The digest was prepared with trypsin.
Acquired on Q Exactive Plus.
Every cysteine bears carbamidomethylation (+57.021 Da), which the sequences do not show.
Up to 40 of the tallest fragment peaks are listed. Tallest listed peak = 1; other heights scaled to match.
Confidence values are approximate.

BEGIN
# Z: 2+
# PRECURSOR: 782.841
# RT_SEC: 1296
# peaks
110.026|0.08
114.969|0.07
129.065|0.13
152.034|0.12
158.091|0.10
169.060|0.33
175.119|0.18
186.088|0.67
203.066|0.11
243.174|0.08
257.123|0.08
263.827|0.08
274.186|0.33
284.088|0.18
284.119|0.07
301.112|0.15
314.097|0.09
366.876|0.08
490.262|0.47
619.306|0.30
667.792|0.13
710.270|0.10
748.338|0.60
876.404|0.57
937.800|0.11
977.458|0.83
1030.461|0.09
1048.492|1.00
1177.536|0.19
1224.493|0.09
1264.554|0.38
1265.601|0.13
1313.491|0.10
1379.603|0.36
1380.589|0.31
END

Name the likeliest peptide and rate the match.
GQDSEATQEESEVR
Probability: 99%
Runners-up: none

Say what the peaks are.
1048.492 [y9]; 977.458 [y8]; 186.088 [b2]; 748.338 [y6]; 876.404 [y7]; 490.262 [y4]; 1264.554 [y11]; 1379.603 [y12]; 274.186 [y2]; 169.060 [b2-17]; 619.306 [y5]; 1177.536 [y10]; 175.119 [y1]; 284.088 [b3-17]; 301.112 [b3]; 203.066 [internal DS]; 158.091 [a2]; 1030.461 [y9-18]

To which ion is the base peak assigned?
The ion y9 gives the peak at m/z 1048.492; it corresponds to the last 9 residues (ATQEESEVR), charge 1+.

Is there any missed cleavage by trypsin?
No site was missed.

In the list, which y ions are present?
y1, y2, y4, y5, y6, y7, y8, y9, y10, y11 and y12.